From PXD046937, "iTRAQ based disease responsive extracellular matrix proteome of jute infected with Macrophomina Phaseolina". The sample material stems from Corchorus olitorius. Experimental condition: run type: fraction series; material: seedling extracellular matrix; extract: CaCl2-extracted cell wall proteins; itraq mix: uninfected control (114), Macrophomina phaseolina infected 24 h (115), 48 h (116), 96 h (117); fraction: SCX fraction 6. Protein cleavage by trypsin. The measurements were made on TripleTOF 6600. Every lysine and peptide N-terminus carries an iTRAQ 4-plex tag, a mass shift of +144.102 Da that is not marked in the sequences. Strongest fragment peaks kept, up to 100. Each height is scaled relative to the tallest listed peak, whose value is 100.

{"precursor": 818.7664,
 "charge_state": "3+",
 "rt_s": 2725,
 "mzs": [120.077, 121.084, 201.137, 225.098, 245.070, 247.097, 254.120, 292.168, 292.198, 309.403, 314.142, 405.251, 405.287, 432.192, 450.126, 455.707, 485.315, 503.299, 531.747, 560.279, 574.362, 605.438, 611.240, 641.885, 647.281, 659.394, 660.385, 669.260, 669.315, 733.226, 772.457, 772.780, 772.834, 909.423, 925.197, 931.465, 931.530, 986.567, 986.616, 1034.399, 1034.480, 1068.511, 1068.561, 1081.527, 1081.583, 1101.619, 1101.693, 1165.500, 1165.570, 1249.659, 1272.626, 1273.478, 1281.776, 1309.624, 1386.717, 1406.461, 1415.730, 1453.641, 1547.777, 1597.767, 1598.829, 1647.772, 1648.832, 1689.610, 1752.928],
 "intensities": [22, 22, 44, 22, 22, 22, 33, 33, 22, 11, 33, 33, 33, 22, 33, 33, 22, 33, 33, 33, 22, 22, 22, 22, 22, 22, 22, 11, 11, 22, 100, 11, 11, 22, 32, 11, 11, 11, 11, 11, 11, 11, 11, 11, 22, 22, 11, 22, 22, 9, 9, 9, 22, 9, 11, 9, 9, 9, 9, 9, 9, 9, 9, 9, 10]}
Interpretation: FIWQSFDSPTDTLLVGQSLR 90%
Chemical formula: C110[13C]3H172N27[15N]O33
Calculated monoisotopic mass: 2453.2713 Da
Error: +2.5 ppm
Matched intensity: 24%
Bonds covered: 9 of 19
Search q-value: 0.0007
Observed mass: 2453.277 Da
Order not fixed by the main ion series: W3-S5, F6-D7, S8-T10, T12-L13, V15-G16, Q17-R20
Identified fragments:
y(7)	772.457
b(1)	292.168
b(2)	405.251
y(4)	503.299
imm F	120.077
y(6)	659.394
y(10)	1101.619
y(9)	986.616
b(7)	1068.511
y(13)	1386.717
y(15)	1648.832